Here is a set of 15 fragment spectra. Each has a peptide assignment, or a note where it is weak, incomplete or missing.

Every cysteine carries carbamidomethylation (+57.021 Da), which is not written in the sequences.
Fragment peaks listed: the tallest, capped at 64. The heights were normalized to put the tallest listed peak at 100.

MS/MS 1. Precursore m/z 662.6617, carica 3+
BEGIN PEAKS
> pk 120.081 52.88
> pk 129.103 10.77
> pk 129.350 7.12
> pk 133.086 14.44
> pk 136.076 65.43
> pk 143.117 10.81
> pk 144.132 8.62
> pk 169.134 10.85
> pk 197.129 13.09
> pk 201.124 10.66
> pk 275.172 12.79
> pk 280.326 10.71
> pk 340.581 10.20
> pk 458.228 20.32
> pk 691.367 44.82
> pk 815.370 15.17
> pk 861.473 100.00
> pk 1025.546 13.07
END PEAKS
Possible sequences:
1) IDASAIEDFYGLTSDIQK: 90%
PTMs: none
Precursor mass error: +0.2 ppm
Bonds covered: 4 of 17
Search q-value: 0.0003
Protein's organism: Spodoptera frugiperda
Order not fixed by the main ion series: I1-A5, I6-Y10, G11-L12, T13-I16, Q17-K18
Marked peaks: 120.081 immonium F | 129.103 y1-H2O+ | 136.076 immonium Y | 201.124 a2+ | 275.172 y2+ | 458.228 b5+ | 691.367 y6+ | 861.473 y8+

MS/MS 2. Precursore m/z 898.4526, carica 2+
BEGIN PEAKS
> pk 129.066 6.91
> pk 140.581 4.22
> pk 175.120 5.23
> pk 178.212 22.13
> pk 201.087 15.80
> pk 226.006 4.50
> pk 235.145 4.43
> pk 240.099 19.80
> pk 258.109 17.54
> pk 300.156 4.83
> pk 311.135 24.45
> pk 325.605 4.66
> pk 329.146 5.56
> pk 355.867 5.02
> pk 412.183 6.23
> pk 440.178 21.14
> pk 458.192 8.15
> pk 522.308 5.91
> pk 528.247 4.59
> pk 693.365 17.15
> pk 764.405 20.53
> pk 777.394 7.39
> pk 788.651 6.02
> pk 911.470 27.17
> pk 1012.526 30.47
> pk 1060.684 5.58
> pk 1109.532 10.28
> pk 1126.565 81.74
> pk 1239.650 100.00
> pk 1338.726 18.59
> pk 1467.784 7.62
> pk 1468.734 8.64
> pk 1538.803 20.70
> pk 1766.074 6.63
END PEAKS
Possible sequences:
1) EQAEVLNTFAGNIAYR: 99%
PTMs: none
Precursor mass error: +0.3 ppm
Bonds covered: 11 of 15
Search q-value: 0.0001
Order not fixed by the main ion series: E1-Q2, G11-N12, I13-Y15
Marked peaks: 129.066 internal AG | 175.120 y1+ | 201.087 internal AE | 240.099 b2-H2O+ | 258.109 b2+ | 300.156 internal AEV | 311.135 b3-H2O+ | 329.146 b3+ | 440.178 b4-H2O+ | 458.192 b4+ | 522.308 y4+ | 693.365 y6+ | 764.405 y7+ | 911.470 y8+ | 1012.526 y9+ | 1109.532 y10-NH3+ | 1126.565 y10+ | 1239.650 y11+ | 1338.726 y12+ | 1467.784 y13+ | 1538.803 y14+

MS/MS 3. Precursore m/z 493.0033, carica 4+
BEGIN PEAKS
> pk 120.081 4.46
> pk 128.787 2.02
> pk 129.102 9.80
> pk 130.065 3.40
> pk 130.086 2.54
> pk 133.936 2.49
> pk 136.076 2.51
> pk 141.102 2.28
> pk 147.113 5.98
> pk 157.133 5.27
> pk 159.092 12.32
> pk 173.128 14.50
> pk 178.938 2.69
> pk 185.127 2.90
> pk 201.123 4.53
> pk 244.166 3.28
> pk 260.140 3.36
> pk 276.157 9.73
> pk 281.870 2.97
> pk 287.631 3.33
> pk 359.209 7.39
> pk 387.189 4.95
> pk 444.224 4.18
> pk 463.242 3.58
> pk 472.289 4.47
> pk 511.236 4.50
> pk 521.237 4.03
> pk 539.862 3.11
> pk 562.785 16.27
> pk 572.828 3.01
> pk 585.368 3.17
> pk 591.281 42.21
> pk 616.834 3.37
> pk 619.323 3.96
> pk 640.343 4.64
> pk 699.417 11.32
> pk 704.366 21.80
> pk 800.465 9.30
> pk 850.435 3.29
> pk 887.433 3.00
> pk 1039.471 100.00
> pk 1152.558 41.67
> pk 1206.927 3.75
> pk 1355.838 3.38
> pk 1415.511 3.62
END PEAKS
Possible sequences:
1) LAEKHEDTDILLWEEK: 90%
PTMs: none
Precursor mass error: +0.0 ppm
Bonds covered: 7 of 15
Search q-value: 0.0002
Order not fixed by the main ion series: L1-A2, E3-D9, W13-E14
Marked peaks: 129.102 y1-H2O+ | 130.086 y1-NH3+ | 147.113 y1+ | 157.133 a2+ | 159.092 immonium W | 185.127 b2+ | 276.157 y2+ | 287.631 y4-NH3++ | 387.189 y3-H2O+ | 511.236 b9-H2O++ | 591.281 y4+ | 704.366 y5+ | 1039.471 b9+ | 1152.558 b10+

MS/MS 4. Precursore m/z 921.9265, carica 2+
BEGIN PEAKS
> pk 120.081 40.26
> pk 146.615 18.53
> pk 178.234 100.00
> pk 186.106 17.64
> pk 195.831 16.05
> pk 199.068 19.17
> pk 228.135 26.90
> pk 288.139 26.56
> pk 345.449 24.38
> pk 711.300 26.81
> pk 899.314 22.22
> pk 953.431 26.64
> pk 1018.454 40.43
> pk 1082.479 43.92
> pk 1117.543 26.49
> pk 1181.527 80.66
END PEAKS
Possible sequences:
1) ATFNDLVEELSQM(+15.99)DSK: 90%
PTMs: oxidation on M13
Precursor mass error: +1.7 ppm
Bonds covered: 4 of 15
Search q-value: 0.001
Protein's organism: Trichoplusia ni
Order not fixed by the main ion series: A1-L6, E9-L10, S11-K16
Marked peaks: 120.081 immonium F | 711.300 y6+ | 953.431 y8+ | 1082.479 y9+ | 1117.543 y10-CH4SO+ | 1181.527 y10+

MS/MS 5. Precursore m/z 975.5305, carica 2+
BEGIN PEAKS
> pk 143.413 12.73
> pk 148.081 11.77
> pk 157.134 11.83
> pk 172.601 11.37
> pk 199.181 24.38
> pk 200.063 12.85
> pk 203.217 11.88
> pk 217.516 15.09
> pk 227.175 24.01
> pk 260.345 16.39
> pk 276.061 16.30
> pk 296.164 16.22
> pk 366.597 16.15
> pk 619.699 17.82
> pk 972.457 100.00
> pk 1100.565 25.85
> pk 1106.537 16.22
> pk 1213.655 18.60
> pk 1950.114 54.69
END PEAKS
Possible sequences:
1) IIFYSLIKPVVNEDGDK: 90%
PTMs: none
Precursor mass error: -2.3 ppm
Bonds covered: 4 of 16
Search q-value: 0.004
Order not fixed by the main ion series: F3-L6, P9-K17
Marked peaks: 199.181 a2+ | 227.175 b2+ | 972.457 y9+ | 1100.565 y10+ | 1213.655 y11+

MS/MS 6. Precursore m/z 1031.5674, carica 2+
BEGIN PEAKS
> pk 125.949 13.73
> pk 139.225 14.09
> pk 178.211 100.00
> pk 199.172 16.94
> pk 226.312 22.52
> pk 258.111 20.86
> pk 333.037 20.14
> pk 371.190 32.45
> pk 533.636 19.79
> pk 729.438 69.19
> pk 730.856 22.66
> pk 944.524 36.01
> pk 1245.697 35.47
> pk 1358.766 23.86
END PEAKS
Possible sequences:
1) LEQVAYLTTVSQPLVAAMK: 90%
PTMs: none
Precursor mass error: +1.1 ppm
Bonds covered: 5 of 18
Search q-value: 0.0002
Protein's organism: Trichoplusia ni
Order not fixed by the main ion series: L1-Q3, V4-Y6, T8-V10, S11-Q12, P13-K19
Marked peaks: 258.111 internal EQ | 371.190 b3+ | 729.438 y7+ | 944.524 y9+ | 1245.697 y12+ | 1358.766 y13+

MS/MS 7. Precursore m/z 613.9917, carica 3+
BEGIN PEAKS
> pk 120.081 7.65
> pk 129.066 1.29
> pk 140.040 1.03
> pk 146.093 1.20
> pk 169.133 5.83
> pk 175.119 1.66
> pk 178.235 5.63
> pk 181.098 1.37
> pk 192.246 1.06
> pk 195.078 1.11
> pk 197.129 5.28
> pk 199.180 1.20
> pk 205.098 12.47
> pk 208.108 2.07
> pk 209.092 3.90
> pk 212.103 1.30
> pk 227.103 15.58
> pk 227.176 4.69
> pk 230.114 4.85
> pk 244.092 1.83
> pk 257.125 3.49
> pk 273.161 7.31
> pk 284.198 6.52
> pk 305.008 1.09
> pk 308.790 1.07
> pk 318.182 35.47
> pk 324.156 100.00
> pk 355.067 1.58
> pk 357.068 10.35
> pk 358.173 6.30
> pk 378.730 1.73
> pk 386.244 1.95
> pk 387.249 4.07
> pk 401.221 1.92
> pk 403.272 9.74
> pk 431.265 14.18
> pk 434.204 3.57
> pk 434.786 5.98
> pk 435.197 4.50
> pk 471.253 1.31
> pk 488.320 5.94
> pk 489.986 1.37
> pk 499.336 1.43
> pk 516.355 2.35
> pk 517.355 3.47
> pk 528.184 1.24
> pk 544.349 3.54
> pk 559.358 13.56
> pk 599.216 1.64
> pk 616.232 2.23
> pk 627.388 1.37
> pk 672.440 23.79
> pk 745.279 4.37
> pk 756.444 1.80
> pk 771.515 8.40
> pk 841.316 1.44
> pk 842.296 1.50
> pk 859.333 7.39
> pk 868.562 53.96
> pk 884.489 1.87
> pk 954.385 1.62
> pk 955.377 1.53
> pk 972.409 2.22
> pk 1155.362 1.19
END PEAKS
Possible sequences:
1) QDWDAENLPVLASLLR: 99%
PTMs: none
Precursor mass error: +0.3 ppm
Bonds covered: 10 of 15
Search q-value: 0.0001
Protein's organism: Trichoplusia ni
Order not fixed by the main ion series: Q1-D2, W3-A5, S13-L15
Marked peaks: 175.119 y1+ | 244.092 b2+ | 284.198 internal VLA | 434.786 y8++ | 488.320 y4+ | 559.358 y5+ | 599.216 b5-NH3+ | 616.232 b5+ | 672.440 y6+ | 745.279 b6+ | 771.515 y7+ | 841.316 b7-H2O+ | 842.296 b7-NH3+ | 859.333 b7+ | 868.562 y8+ | 954.385 b8-H2O+ | 955.377 b8-NH3+ | 972.409 b8+

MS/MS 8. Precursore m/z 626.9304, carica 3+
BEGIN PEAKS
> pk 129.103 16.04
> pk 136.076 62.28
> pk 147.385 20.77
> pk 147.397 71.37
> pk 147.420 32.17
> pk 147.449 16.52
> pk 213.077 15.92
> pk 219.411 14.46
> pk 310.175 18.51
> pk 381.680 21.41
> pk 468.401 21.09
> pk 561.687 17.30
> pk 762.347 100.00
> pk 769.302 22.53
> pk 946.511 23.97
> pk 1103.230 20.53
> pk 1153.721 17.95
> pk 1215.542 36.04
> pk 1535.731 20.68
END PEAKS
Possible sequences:
1) VDHCEQYNAPNADMSK: 60%
2) another sequence or form: 40%
Marked peaks: 129.103 y1-H2O+ | 136.076 immonium Y | 381.680 y7++ | 762.347 y7+ | 769.302 b6+

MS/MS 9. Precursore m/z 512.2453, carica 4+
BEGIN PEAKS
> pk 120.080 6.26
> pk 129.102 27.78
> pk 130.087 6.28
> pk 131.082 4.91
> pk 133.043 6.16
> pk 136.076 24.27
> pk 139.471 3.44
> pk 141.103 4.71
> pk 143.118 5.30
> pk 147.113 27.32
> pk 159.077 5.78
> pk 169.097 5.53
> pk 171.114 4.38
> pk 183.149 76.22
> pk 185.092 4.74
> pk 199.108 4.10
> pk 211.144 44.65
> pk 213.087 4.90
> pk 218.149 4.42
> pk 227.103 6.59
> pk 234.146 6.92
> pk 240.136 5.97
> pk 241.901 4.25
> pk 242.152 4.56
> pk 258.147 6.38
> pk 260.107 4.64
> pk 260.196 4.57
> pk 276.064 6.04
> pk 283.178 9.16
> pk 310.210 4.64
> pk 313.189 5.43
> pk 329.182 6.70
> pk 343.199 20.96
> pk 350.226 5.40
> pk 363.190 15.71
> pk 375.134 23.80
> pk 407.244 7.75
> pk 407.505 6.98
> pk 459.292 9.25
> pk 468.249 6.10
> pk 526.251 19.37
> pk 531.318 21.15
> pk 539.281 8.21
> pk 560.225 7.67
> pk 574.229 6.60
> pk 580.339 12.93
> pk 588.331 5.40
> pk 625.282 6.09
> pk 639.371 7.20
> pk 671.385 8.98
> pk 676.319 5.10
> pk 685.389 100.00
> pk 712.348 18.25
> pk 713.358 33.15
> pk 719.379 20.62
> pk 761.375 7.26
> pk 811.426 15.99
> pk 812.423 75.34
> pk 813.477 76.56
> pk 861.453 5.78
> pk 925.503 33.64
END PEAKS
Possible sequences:
1) TGNKEEYECHIPELQAK: 90%
PTMs: only the fixed ones
Precursor mass error: -0.2 ppm
Bonds covered: 6 of 16
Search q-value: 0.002
Protein's organism: Trichoplusia ni
Order not fixed by the main ion series: T1-G2, N3-I11, L14-Q15
Marked peaks: 129.102 y1-H2O+ | 130.087 y1-NH3+ | 131.082 a2+ | 133.043 immonium C(cam) | 136.076 immonium Y | 147.113 y1+ | 159.077 b2+ | 218.149 y2+ | 313.189 internal LQA | 329.182 y3-NH3+ | 343.199 y6++ | 459.292 y4+ | 539.281 y9-H2O++ | 588.331 y5+ | 685.389 y6+

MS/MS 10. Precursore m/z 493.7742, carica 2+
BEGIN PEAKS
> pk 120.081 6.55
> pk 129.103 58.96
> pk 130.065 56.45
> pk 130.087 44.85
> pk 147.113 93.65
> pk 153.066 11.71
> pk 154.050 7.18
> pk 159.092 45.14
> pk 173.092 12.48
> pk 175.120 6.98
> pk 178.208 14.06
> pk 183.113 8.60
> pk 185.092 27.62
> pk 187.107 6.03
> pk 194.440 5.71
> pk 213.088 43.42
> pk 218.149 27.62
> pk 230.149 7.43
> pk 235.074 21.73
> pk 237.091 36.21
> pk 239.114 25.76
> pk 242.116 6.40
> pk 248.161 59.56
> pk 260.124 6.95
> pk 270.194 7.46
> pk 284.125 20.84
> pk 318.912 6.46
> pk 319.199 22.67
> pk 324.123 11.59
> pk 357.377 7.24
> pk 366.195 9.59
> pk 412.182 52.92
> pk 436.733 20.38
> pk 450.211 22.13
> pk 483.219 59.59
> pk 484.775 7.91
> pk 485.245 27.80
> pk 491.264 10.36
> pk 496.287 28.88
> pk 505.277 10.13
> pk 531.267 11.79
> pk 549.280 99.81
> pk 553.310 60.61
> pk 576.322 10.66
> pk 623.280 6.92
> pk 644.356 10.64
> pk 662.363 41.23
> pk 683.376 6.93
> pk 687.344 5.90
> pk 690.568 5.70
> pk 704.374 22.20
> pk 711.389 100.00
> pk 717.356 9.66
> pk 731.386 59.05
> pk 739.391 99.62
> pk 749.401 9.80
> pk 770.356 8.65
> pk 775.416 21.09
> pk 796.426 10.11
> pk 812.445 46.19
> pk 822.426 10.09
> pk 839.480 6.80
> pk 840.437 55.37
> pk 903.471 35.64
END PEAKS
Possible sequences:
1) RLPEGWTK: 98%
PTMs: none
Precursor mass error: -0.7 ppm
Bonds covered: 5 of 7
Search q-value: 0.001
Order not fixed by the main ion series: R1-L2, P3-E4
Marked peaks: 129.103 y1-H2O+ | 130.087 y1-NH3+ | 147.113 y1+ | 159.092 immonium W | 230.149 y2-H2O+ | 248.161 y2+ | 270.194 b2+ | 284.125 internal PEG | 484.775 precursor-H2O++ | 491.264 y4+ | 496.287 b4+ | 553.310 b5+ | 717.356 y6+ | 739.391 b6+ | 812.445 a7+ | 822.426 b7-H2O+ | 840.437 b7+

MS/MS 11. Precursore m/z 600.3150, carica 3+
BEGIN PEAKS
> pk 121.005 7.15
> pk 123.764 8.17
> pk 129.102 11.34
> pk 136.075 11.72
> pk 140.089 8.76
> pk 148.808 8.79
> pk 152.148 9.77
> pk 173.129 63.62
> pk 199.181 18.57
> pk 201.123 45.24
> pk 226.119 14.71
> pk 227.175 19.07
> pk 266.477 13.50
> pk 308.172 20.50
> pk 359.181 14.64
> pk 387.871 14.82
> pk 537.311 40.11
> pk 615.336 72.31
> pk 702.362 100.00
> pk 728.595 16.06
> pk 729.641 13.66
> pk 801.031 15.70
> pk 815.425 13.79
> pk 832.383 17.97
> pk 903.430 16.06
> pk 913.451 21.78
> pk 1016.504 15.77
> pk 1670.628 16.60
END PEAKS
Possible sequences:
1) LLIDVDEDALSPEELK: 90%
PTMs: none
Precursor mass error: -0.9 ppm
Bonds covered: 4 of 15
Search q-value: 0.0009
Order not fixed by the main ion series: I3-D8, A9-L10, P12-K16
Marked peaks: 129.102 y1-H2O+ | 199.181 a2+ | 227.175 b2+ | 308.172 y5++ | 615.336 y5+ | 702.362 y6+ | 913.451 b8+

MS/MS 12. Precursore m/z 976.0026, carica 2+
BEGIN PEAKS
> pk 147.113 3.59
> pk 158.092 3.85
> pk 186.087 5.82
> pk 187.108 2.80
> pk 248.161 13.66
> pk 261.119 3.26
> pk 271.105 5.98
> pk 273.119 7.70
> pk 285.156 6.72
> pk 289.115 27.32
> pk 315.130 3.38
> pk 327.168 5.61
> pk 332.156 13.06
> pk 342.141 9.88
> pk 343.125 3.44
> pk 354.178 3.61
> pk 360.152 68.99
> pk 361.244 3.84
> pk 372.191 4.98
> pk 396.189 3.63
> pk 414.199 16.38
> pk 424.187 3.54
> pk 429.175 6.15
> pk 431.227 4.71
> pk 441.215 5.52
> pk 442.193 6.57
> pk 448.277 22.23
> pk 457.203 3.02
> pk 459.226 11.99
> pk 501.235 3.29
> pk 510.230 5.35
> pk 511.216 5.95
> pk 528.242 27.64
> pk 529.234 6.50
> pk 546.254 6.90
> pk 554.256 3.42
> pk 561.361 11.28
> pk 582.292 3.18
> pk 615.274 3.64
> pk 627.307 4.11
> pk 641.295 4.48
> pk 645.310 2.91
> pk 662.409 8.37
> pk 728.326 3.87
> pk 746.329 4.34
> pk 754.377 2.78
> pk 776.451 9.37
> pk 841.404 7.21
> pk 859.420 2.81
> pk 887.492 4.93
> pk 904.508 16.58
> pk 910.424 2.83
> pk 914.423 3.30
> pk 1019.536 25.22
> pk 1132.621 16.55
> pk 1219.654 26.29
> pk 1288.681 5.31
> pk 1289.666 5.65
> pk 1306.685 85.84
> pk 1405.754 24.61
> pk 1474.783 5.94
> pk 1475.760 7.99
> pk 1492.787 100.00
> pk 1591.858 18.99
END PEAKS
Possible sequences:
1) NSSTGVVSRFATLQSSPGR: 60%
2) another sequence or form: 40%
Marked peaks: 158.092 y1-NH3+ | 261.119 a3+ | 271.105 b3-H2O+ | 289.115 b3+ | 429.175 b5-H2O+ | 528.242 b6-H2O+ | 546.254 b6+ | 627.307 b7-H2O+ | 1219.654 y11+ | 1288.681 y12-H2O+ | 1289.666 y12-NH3+ | 1306.685 y12+ | 1405.754 y13+

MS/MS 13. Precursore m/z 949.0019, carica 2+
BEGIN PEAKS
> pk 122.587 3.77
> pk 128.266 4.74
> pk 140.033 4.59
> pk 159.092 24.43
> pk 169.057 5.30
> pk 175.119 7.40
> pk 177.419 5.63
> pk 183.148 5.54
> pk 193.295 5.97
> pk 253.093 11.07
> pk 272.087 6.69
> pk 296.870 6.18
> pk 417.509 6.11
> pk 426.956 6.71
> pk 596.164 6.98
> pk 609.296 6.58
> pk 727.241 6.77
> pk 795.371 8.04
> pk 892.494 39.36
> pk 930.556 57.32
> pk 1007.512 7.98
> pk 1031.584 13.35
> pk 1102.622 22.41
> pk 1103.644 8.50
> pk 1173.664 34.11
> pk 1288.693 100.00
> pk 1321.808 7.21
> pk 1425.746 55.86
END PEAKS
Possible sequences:
1) VSVWHDAATPIFLGEVR: 90%
PTMs: none
Precursor mass error: -0.1 ppm
Bonds covered: 7 of 16
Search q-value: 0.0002
Order not fixed by the main ion series: V1-W4, P10-V16
Marked peaks: 159.092 immonium W | 175.119 y1+ | 253.093 internal HD | 795.371 b7+ | 930.556 y8+ | 1031.584 y9+ | 1102.622 y10+ | 1173.664 y11+ | 1288.693 y12+ | 1425.746 y13+

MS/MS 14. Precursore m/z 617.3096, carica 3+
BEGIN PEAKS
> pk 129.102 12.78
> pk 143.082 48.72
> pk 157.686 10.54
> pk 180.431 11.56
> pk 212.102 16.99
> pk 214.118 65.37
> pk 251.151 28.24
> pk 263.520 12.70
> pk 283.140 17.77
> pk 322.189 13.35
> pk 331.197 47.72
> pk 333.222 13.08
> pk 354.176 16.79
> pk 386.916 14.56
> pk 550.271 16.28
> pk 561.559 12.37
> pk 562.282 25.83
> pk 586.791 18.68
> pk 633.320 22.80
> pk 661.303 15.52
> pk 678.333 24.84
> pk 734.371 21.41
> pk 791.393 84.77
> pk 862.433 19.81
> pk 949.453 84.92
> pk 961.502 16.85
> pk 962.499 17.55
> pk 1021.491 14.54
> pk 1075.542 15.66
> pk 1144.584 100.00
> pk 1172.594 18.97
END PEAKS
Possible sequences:
1) IHANNQPNNLDTNEKK: 90%
PTMs: none
Precursor mass error: -0.5 ppm
Bonds covered: 7 of 15
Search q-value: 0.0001
Protein's organism: Trichoplusia ni
Order not fixed by the main ion series: I1-H2, N9-L10, D11-K16
Marked peaks: 129.102 y1-H2O+ | 251.151 b2+ | 322.189 b3+ | 550.271 b5+ | 661.303 b6-NH3+ | 678.333 b6+ | 734.371 y6+ | 791.393 y14-H2O++ | 961.502 y8+ | 962.499 y8+ isotope | 1075.542 y9+ | 1172.594 y10+

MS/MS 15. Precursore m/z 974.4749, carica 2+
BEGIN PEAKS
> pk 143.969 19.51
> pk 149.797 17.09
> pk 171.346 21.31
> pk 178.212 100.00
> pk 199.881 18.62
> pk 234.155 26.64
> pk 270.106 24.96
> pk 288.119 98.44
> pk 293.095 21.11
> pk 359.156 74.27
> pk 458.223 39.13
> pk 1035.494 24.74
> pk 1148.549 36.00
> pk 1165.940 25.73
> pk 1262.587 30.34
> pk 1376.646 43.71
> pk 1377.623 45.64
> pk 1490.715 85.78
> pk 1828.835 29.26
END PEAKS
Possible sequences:
1) EQTVQPASDPPADPDKPR: 60%
2) another sequence or form: 40%
Marked peaks: 359.156 b3+ | 458.223 b4+ | 1035.494 b10-H2O+ | 1490.715 y14+

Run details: Species listed for the study: Spodoptera frugiperda and Trichoplusia ni. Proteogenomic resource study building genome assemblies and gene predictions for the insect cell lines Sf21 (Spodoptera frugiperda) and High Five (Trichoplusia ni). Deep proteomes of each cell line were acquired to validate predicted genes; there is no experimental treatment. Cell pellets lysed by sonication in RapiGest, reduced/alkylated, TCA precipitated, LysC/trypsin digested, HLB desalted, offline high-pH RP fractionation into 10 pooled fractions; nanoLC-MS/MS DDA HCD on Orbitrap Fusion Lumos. Digest: trypsin. Note that fragments of known charge are reported as if singly charged.